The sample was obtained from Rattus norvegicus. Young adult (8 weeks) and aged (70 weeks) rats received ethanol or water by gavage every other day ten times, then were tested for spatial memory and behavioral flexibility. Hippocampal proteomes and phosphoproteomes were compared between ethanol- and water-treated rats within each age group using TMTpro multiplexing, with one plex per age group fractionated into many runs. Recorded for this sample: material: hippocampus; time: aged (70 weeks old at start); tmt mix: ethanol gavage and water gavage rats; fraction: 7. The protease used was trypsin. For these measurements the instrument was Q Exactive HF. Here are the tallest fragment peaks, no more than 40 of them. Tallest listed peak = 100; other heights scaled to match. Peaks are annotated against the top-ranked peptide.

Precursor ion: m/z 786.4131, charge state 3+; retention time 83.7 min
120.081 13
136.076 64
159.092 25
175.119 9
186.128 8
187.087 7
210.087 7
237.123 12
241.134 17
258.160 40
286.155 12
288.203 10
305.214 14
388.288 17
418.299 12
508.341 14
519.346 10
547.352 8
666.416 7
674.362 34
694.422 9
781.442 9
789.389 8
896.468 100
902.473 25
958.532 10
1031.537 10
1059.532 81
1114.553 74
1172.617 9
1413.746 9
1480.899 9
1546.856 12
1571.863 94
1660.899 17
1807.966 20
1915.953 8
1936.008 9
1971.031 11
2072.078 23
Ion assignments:
m/z 175.119: y1 +R
m/z 288.203: y2 +L
m/z 674.362: y5 +AWE
m/z 789.389: y6 +D
m/z 902.473: y7 +I
m/z 1114.553: y9 +PD
m/z 1546.856: y10 +K(tmtpro)
m/z 1660.899: y11 +N
m/z 1807.966: y12 +F
m/z 1971.031: y13 +Y
m/z 2072.078: y14 +T
m/z 286.155: b2 +WV
m/z 258.160: a2
m/z 547.352: NK(tmtpro) internal
m/z 694.422: FNK(tmtpro) internal
m/z 120.081: Imm-F
m/z 136.076: Imm-Y
m/z 159.092: Imm-W
m/z 305.214: cleaved tag
Best hit: WVTYFNK(tmtpro)PDIDAWELR [very strong, 99%]
Molecular formula: C106[13C]7H162N24[15N]2O29
Calculated monoisotopic mass: 2356.2177 Da
Bonds covered: 11 of 15
Protein match: Cytochrome c oxidase subunit 5A, mitochondrial (Cox5a, P11240)
Observed mass: 2356.217 Da
Order not shown by the fragments: W1-V2, P8-D9, A12-E14